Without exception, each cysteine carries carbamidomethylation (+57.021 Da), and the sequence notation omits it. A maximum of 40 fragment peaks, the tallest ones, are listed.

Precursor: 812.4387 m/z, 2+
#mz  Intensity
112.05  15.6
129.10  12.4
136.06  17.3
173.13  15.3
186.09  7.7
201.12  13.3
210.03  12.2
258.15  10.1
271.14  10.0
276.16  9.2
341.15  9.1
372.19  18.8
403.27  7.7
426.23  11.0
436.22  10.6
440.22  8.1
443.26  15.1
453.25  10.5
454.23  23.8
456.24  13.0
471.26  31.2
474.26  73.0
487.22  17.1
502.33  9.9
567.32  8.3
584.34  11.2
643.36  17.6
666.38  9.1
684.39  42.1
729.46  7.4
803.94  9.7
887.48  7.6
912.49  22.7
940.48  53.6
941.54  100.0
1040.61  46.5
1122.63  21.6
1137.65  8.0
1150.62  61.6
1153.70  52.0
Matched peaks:
| m/z | ion |
|---|---|
| 129.10 | y1-18 |
| 258.15 | y2-18 |
| 276.16 | y2 |
| 456.24 | y4-18 |
| 474.26 | y4 |
| 487.22 | b5 |
| 666.38 | y6-18 |
| 684.39 | y6 |
| 912.49 | a10 |
| 940.48 | b10 |
| 1122.63 | a12 |
| 1137.65 | y11 |
| 1150.62 | b12 |
Call: RSGADVSGPIPLPTEK (strong)
Chemical formula: C70H118N20O24
Calculated mass: 1622.8628 Da
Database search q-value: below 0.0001
Species: Staphylococcus aureus
Neutral mass: 1622.863 Da
Order not fixed by the main ion series: R1-D5, V6-I10, P11-L12, P13-T14, E15-K16
Looks chimeric with: SLGNVIVPDQVVKQK, charge 2, m/z 812.48; its peaks: b2 201.12, b4 372.19, y3 403.27, b5 471.26, y4 502.33, b6 584.34, y8 941.54, y9 1040.61, y10 1153.70

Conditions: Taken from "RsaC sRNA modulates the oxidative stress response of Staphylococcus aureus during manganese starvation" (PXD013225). The sample derives from Staphylococcus aureus. The study examines how the atypical small RNA RsaC of Staphylococcus aureus controls the oxidative stress response, manganese import and nutritional immunity. Label-free proteomics compared cytoplasmic proteins of tested strains grown for 6 h in BHI or in manganese-depleted (chelex-treated) BHI with or without added MnCl2. Experimental condition: material: cytoplasmic proteins; method: label-free nanoLC-MS/MS. Enzyme: trypsin.